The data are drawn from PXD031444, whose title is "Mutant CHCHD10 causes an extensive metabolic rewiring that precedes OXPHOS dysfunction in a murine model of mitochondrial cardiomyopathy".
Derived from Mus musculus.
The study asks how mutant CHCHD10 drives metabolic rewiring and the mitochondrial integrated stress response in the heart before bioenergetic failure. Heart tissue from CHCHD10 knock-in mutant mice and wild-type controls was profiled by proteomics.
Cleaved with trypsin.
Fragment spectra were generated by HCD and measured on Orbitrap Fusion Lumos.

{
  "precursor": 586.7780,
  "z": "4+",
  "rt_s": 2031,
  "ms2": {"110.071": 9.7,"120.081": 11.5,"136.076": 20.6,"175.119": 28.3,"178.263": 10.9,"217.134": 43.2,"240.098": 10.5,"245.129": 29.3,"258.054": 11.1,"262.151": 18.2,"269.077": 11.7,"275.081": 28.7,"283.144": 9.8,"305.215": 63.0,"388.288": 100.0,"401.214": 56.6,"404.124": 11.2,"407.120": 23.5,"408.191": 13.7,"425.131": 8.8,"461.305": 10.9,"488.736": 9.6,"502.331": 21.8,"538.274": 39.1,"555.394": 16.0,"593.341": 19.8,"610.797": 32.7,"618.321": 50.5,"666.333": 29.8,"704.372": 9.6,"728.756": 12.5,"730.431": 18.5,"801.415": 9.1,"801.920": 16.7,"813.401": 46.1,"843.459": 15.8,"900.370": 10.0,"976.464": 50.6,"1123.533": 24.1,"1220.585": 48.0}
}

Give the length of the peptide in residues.
15 residues.

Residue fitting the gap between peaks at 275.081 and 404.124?
The difference is 129.043, which corresponds to glutamate (E), residue mass 129.043.

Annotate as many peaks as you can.
175.12 (y(1)); 401.21 (y(3)); 538.27 (y(4)); 666.33 (y(5)); 813.40 (y(6)); 976.46 (y(7)); 488.74 (y(7)^2); 1123.53 (y(8)); 1220.59 (y(9)); 610.80 (y(9)^2); 275.08 (b(2)); 404.12 (b(3)); 258.05 (b(2)-17); 217.13 (internal-PF-28); 245.13 (internal-PF); 408.19 (internal-PFY); 593.34 (internal-C[Carbamidomethyl]K[TMTpro]); 110.07 (imm(H)); 120.08 (imm(F)); 136.08 (imm(Y)); 305.22 (tag ion)

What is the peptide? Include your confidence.
1) NC[Carbamidomethyl]EQC[Carbamidomethyl]K[TMTpro]PFYFQHPER | 99%

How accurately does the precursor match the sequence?
That is an error of -0.9 ppm, since the calculated m/z is 586.7785.